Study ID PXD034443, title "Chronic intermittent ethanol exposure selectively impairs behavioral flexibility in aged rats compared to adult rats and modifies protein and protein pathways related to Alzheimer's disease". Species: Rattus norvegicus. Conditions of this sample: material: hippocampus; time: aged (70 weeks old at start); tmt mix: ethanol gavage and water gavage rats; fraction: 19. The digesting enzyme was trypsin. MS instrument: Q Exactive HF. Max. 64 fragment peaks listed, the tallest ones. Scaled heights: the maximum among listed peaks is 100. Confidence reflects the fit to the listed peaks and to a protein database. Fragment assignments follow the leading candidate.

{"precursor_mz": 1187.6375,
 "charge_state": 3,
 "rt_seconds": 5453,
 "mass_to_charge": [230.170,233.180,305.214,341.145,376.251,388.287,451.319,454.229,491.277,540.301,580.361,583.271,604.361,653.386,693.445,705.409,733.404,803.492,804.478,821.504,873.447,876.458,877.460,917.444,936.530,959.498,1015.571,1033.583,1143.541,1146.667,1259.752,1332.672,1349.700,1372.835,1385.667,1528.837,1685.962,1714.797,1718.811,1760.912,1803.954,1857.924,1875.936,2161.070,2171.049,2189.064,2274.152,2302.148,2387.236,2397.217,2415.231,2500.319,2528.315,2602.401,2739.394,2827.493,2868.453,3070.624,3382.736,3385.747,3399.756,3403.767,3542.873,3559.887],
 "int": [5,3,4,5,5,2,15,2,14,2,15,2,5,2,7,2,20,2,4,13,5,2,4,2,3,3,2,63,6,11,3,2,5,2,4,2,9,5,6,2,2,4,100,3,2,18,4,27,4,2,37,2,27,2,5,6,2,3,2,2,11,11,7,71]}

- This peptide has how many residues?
  Its length is 26 residues.

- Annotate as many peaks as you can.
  {"451.32": "y1", "580.36": "y2", "693.45": "y3", "821.50": "y4", "936.53": "y5", "1033.58": "y6", "1146.67": "y7", "1259.75": "y8", "1372.84": "y9", "1685.96": "y12", "2602.40": "y20", "3070.62": "y24", "376.25": "b1", "491.28": "b2", "604.36": "b3", "733.40": "b4", "959.50": "b6", "1349.70": "b9", "1760.91": "b13", "1875.94": "b14", "2189.06": "b17", "2302.15": "b18", "2415.23": "b19", "2528.32": "b20", "2868.45": "b23", "803.49": "y4-H2O", "804.48": "y4-NH3", "1015.57": "y6-H2O", "1332.67": "b9-NH3", "1857.92": "b14-H2O", "2171.05": "b17-H2O", "2397.22": "b19-H2O", "705.41": "a4", "2161.07": "a17", "2274.15": "a18", "2387.24": "a19", "2500.32": "a20", "341.15": "internal PDQ", "454.23": "internal LPDQ", "540.30": "internal PSELL", "583.27": "internal PDQIE", "653.39": "internal PSELLL", "305.21": "intact tag"}

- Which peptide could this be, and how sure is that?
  {"[+304.2071]-ADLEPESFRPNLSDPSELLLPDQIEK[+304.2071]": 0.99}

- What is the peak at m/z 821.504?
  You are looking at y4 at m/z 821.504, which corresponds to the last 4 residues (QIEK), charge 1+.

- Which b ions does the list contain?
  b1, b2, b3, b4, b6, b9, b13, b14, b17, b18, b19, b20 and b23.